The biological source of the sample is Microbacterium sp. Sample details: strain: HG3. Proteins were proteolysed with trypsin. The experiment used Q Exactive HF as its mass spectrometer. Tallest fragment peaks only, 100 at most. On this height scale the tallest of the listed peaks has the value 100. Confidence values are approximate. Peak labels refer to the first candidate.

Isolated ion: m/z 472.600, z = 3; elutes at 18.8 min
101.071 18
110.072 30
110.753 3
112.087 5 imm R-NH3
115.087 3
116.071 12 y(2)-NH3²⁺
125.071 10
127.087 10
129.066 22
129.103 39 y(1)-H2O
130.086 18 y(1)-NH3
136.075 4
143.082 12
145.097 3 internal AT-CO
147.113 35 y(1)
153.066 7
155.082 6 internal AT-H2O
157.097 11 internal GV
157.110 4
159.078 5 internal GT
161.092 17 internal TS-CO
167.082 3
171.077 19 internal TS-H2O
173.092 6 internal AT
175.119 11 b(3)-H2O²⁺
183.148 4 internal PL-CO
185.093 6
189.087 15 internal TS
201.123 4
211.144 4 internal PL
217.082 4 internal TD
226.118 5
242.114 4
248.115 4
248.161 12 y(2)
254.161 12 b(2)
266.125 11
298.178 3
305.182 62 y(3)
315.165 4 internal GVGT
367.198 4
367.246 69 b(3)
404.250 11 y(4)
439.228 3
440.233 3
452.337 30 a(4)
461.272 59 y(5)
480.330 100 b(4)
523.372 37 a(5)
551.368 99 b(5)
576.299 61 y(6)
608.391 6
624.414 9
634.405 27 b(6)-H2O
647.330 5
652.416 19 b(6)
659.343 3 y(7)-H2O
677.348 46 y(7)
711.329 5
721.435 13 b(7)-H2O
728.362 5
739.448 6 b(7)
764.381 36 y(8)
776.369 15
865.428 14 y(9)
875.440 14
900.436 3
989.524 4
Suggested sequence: RPLLATSTDGVGTK
Reliability: confident
Not ruled out: -
Molecular formula: C60H106N18O21 | Explained intensity: 80% | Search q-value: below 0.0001
Probable second peptide in the scan: AGGGPSLVEAHTYR, 3+, precursor 472.24. Ions: 129.066 b(2) | 439.228 y(3) | 647.330 y(5) | 776.369 y(6) | 875.440 y(7)